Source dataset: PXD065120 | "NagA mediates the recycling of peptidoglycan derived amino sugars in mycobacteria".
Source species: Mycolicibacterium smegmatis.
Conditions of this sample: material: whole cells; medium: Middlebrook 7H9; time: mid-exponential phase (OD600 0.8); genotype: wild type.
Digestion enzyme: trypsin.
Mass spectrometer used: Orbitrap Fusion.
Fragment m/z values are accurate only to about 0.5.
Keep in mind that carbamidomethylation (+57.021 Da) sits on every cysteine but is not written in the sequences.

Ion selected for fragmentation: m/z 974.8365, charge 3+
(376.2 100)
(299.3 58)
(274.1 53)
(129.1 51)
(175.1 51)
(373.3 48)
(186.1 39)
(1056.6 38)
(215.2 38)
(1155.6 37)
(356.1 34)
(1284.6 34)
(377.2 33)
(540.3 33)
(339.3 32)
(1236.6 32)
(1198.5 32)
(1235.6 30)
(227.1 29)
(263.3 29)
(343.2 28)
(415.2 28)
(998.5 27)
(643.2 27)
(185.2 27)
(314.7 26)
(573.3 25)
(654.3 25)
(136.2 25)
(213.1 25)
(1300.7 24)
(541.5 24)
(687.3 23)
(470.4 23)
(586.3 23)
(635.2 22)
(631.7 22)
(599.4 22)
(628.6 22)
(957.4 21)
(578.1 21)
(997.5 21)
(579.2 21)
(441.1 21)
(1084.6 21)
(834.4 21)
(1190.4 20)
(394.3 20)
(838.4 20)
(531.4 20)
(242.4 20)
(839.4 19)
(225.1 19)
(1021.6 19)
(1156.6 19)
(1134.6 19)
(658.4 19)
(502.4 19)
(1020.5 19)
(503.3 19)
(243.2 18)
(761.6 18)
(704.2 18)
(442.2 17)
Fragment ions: {"imm Y": 136.2, "y(1)": 175.1, "b(5)(2+)": 263.3, "y(2)": 274.1, "b(3)": 299.3, "y(3)": 373.3, "y(4)": 502.4, "y(5)": 573.3, "b(6)": 654.3, "y(6)": 687.3, "y(7)": 834.4, "b(8)": 838.4, "y(8)": 997.5, "b(10)": 1056.6, "y(9)": 1084.6, "b(11)": 1155.6, "b(11) iso1": 1156.6, "y(10)": 1198.5}
Leading candidate: LGKPEELASMVIELITNSYM[Oxidation]NAEVVR (0.99)
Mods: oxidation on M20; Formula: C127H212N32O42S2; Calculated monoisotopic mass: 2921.4878 Da; Precursor mass error: -0.1 ppm; Matched intensity: 31%